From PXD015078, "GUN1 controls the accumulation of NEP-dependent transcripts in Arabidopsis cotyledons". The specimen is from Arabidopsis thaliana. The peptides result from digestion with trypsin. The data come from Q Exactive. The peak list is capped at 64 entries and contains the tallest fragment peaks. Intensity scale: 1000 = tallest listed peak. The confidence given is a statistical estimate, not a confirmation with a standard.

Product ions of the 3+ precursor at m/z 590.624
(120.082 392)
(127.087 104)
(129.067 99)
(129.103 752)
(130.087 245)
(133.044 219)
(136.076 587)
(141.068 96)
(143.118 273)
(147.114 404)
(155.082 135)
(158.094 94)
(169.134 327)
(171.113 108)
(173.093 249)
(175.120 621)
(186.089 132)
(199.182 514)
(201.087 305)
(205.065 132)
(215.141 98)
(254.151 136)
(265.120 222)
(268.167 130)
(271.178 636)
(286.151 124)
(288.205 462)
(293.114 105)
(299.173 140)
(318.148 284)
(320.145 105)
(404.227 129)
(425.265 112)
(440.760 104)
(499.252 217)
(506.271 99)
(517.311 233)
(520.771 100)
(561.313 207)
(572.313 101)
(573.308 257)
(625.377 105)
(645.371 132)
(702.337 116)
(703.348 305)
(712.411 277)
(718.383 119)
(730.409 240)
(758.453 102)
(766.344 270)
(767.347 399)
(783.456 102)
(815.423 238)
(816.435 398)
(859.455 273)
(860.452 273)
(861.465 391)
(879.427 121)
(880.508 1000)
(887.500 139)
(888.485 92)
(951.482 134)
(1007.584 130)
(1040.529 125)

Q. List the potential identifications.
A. EAIGTEEC(+57.02)PASSIHLR (prob. 99%)

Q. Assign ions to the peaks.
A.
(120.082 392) [?]
(127.087 104) [?]
(129.067 99) [?]
(129.103 752) [?]
(130.087 245) [?]
(133.044 219) [imm C(cam)]
(136.076 587) [?]
(141.068 96) [?]
(143.118 273) [?]
(147.114 404) [?]
(155.082 135) [?]
(158.094 94) [y1-NH3]
(169.134 327) [?]
(171.113 108) [?]
(173.093 249) [a2]
(175.120 621) [y1]
(186.089 132) [?]
(199.182 514) [?]
(201.087 305) [b2]
(205.065 132) [?]
(215.141 98) [?]
(254.151 136) [?]
(265.120 222) [?]
(268.167 130) [?]
(271.178 636) [y2-NH3]
(286.151 124) [?]
(288.205 462) [y2]
(293.114 105) [?]
(299.173 140) [?]
(318.148 284) [?]
(320.145 105) [?]
(404.227 129) [?]
(425.265 112) [y3]
(440.760 104) [y8++]
(499.252 217) [?]
(506.271 99) [?]
(517.311 233) [?]
(520.771 100) [y9++]
(561.313 207) [?]
(572.313 101) [?]
(573.308 257) [?]
(625.377 105) [y5]
(645.371 132) [?]
(702.337 116) [?]
(703.348 305) [?]
(712.411 277) [y6]
(718.383 119) [?]
(730.409 240) [?]
(758.453 102) [?]
(766.344 270) [?]
(767.347 399) [?]
(783.456 102) [y7]
(815.423 238) [?]
(816.435 398) [?]
(859.455 273) [?]
(860.452 273) [?]
(861.465 391) [?]
(879.427 121) [?]
(880.508 1000) [y8]
(887.500 139) [?]
(888.485 92) [?]
(951.482 134) [?]
(1007.584 130) [?]
(1040.529 125) [y9]